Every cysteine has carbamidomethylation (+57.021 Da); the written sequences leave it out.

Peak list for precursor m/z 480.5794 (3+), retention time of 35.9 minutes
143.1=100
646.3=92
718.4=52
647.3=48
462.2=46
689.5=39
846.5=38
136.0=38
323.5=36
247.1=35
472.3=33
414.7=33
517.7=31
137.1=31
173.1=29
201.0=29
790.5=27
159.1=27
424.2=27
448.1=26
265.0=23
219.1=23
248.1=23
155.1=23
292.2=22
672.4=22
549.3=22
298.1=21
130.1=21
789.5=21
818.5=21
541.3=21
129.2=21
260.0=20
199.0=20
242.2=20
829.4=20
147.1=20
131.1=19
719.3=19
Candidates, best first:
#1 EYLSEEVQAVHK[Label:13C(6)15N(2)] (0.99)
Calculated mass: 1438.7184 Da; Explained intensity: 21%; Backbone bonds with an ion: 6 of 11; Protein: Ubiquitin carboxyl-terminal hydrolase 39 (USP39, Q53GS9); Precursor neutral mass: 1438.716 Da; Order taken from the database: E1-L3, S4-E5, V7-Q8, A9-V10
Identified fragments:
imm Y	136.0
y1	155.1
a2	265.0
y2	292.2
y4	462.2
y9 2+	517.7
y6-NH3	672.4
y6	689.5
y7	818.5

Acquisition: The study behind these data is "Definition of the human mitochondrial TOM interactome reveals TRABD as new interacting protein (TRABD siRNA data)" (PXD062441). Sample origin: Homo sapiens. SILAC-labelled HEK293 Flp-In T-REx cells, siRNA knockdown for 72 h, equal lysate amounts mixed, urea lysis, reduction/alkylation, tryptic in-solution digestion; Vanquish Neo UHPLC coupled to Orbitrap Ascend Tribrid. Sample conditions: strain: HEK293 Flp-In T-REx; material: whole cell lysate; medium: SILAC DMEM high glucose with 10% dialyzed FBS; time: 72 h after siRNA transfection; silac mix: TRABD siRNA versus non-targeting siRNA. Digestion of the proteins employed trypsin. Instrument: Orbitrap Ascend, HCD. Low-resolution MS/MS; allow 0.5 m/z on fragment masses.